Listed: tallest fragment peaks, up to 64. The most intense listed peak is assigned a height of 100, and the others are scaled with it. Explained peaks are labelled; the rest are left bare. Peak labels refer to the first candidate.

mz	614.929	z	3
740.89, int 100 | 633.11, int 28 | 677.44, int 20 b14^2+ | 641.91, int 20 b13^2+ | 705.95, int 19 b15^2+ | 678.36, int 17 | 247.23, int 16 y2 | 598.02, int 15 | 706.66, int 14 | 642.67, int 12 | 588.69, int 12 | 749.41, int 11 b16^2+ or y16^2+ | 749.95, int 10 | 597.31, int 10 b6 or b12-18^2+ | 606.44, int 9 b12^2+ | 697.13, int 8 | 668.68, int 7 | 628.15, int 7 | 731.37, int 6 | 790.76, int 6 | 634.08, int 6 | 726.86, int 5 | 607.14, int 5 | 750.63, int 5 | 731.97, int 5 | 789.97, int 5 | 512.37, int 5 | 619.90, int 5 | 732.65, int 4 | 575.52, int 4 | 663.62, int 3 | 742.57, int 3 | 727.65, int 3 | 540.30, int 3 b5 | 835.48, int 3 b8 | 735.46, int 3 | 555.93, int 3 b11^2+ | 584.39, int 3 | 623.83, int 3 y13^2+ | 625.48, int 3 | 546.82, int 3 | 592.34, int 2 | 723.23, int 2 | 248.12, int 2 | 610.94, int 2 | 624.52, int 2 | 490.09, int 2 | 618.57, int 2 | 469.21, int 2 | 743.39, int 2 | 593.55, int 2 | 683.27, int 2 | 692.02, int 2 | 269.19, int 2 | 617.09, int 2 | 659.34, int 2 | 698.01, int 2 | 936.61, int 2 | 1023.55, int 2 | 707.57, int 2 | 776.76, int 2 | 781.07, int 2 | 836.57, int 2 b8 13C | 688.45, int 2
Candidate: DDDGHGTHTSSTAAGSVVE
ID confidence: 0.99
Could also be: n/a
Modifications: none | Calculated monoisotopic mass: 1841.7664 Da | Matched intensity: 25% | Backbone bonds with an ion: 9 of 18 | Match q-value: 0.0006 | Observed mass: 1841.765 Da | Order not fixed by the main ion series: D1-H5, T7-H8, T9-S11, S16-V17, V18-E19

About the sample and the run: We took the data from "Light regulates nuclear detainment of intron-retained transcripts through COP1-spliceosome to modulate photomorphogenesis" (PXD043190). The sample material stems from Arabidopsis thaliana. The sample: genotype: DCS4 overexpression (Flag tag); treatment: immunoprecipitation bait DCS4 (Flag tag). Proteolysis was carried out with trypsin. Fragmentation was carried out by HCD, with Orbitrap Fusion as the instrument. MS2 resolution: low (0.5 m/z tolerance).